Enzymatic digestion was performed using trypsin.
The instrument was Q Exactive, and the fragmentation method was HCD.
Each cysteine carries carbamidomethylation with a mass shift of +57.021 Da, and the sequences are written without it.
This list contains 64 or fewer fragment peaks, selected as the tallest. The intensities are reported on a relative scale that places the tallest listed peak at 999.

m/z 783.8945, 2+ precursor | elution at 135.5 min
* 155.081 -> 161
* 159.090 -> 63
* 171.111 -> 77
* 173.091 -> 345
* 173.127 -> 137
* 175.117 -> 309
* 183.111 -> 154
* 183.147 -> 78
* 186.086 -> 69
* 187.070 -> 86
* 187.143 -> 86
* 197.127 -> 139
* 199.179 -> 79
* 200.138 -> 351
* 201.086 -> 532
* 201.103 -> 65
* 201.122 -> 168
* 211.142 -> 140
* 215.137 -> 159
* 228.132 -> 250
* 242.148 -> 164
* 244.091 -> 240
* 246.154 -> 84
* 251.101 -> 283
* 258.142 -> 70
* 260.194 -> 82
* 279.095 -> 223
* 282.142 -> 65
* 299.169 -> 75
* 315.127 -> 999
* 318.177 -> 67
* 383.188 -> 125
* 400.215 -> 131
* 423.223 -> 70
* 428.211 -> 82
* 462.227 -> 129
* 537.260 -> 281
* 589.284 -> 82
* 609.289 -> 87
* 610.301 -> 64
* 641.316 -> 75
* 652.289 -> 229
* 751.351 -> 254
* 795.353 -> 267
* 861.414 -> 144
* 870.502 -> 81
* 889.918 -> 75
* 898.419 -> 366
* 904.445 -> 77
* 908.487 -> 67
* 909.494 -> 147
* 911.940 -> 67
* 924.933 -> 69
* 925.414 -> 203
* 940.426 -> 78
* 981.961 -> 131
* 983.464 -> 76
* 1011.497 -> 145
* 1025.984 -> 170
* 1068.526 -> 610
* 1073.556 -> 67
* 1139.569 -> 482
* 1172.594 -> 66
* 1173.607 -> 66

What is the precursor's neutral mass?
1565.774 Da, the result of (m/z minus 1.00728) times 2.

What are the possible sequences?
AENLAGLFVDNFEK [0.99]

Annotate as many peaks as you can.
171.111 -> GL internal; 173.091 -> a(2); 200.138 -> NL-CO internal; 201.086 -> b(2); 228.132 -> NL internal; 242.148 -> LAG internal; 244.091 -> EN internal; 258.142 -> y(2)-H2O; 299.169 -> NLA internal; 315.127 -> b(3); 318.177 -> GLF internal; 400.215 -> a(4); 423.223 -> y(3); 428.211 -> b(4); 537.260 -> y(4); 652.289 -> y(5); 751.351 -> y(6); 898.419 -> y(7); 1011.497 -> y(8); 1068.526 -> y(9); 1139.569 -> y(10)

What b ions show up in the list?
b2, b3 and b4.